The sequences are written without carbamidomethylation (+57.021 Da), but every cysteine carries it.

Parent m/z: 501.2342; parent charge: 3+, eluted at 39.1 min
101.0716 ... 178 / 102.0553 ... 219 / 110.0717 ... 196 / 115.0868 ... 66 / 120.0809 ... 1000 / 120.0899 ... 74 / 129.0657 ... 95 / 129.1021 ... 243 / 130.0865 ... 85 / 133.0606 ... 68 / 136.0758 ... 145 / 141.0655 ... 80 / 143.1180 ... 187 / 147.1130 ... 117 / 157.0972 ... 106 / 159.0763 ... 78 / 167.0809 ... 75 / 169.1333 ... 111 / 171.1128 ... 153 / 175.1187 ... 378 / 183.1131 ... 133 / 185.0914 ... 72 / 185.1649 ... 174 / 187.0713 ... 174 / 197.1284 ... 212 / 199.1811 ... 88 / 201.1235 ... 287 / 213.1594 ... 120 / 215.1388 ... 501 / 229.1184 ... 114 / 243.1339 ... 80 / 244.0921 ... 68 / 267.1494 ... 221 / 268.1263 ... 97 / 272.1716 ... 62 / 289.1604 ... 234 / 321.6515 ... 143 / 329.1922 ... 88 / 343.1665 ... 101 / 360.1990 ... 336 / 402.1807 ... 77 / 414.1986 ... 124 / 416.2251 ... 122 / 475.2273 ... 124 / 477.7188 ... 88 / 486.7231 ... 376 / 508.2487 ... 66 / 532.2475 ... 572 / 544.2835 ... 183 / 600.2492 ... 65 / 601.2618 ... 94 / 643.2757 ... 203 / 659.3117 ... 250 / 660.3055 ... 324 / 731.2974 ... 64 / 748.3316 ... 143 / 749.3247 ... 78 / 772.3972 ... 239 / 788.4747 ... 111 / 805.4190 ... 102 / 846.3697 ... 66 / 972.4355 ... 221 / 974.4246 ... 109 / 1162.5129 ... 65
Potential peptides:
1) ELPSTGAGEQGDGQR	99%
Modifications: none
Theoretical neutral mass: 1500.6805 Da
Share of listed intensity explained: 32%
Protein's organism: Mus musculus
Residues whose order the peaks leave open: E1-L2, S4-T5, G6-A7, G8-E9, G13-Q14
Fragment annotation: 101.0716: Imm-Q, 102.0553: a1, 175.1187: y1, 215.1388: a2, 243.1339: b2, 321.6515: y6-H2O^2, 360.1990: y3, 414.1986: int(PSTGA), 475.2273: y4, 532.2475: y5, 643.2757: y6-NH3, 660.3055: y6, 846.3697: y8, 974.4246: y10, 1162.5129: y12

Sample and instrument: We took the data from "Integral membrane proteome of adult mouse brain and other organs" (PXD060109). Species: Mus musculus. Experimental condition: genotype: wild type; material: intestine; extract: integral membrane fraction (carbonate-extracted); time: adult. Protein cleavage by trypsin.